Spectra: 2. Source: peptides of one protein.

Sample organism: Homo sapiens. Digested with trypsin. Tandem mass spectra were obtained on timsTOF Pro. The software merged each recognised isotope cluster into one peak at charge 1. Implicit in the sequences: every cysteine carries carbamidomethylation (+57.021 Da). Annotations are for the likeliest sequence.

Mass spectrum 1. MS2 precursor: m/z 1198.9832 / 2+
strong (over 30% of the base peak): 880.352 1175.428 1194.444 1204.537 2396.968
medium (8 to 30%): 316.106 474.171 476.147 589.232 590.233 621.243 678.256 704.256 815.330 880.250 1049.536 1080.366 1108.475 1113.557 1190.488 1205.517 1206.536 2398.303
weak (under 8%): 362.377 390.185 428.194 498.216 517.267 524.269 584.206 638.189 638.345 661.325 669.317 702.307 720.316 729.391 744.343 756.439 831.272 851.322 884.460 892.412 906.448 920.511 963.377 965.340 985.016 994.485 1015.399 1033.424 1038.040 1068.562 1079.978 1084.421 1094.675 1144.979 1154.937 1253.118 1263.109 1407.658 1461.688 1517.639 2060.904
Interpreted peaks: 316.106 -> y2, 474.171 -> y4, 621.243 -> y5, 720.316 -> y6, 880.352 -> y7, 1204.537 -> y10, 476.147 -> b4, 589.232 -> b5, 704.256 -> b6, 1080.366 -> b9, 1517.639 -> b13, 702.307 -> y6-H2O, 1154.937 -> y19-NH3^2, 1175.428 -> b10-H2O, 1190.488 -> precursor-NH3^2, 2396.968 -> precursor
Peptide candidates:
1) ACEDIDECSLPNICVFGTCH (very high, 99%)

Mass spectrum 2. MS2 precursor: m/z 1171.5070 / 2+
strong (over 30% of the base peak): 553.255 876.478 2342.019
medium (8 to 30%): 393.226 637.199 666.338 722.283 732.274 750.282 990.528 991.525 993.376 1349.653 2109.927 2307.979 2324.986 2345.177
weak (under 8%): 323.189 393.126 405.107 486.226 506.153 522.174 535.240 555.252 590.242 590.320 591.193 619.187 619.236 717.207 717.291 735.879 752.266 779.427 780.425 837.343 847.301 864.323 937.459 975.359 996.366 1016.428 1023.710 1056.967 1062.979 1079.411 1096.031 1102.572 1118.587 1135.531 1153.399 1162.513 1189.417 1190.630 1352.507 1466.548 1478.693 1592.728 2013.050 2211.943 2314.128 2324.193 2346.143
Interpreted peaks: 393.226 -> y3, 553.255 -> y4, 666.338 -> y5, 779.427 -> y6, 876.478 -> y7, 990.528 -> y8, 1118.587 -> y9, 1349.653 -> y11, 1478.693 -> y12, 1592.728 -> y13, 2109.927 -> y17, 393.126 -> b3, 522.174 -> b4, 637.199 -> b5, 750.282 -> b6, 864.323 -> b7, 993.376 -> b8, 1153.399 -> b9, 1352.507 -> b11, 1466.548 -> b12, 619.187 -> b5-H2O, 732.274 -> b6-H2O, 847.301 -> b7-NH3, 975.359 -> b8-H2O, 722.283 -> a6, 1162.513 -> precursor-H2O^2, 2342.019 -> precursor, 405.107 -> int CED
Peptide candidates:
1) MTCEDINECAQNPLLCAFR (very high, 99%)

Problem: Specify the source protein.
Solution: Fibrillin-1 (FBN1, P35555).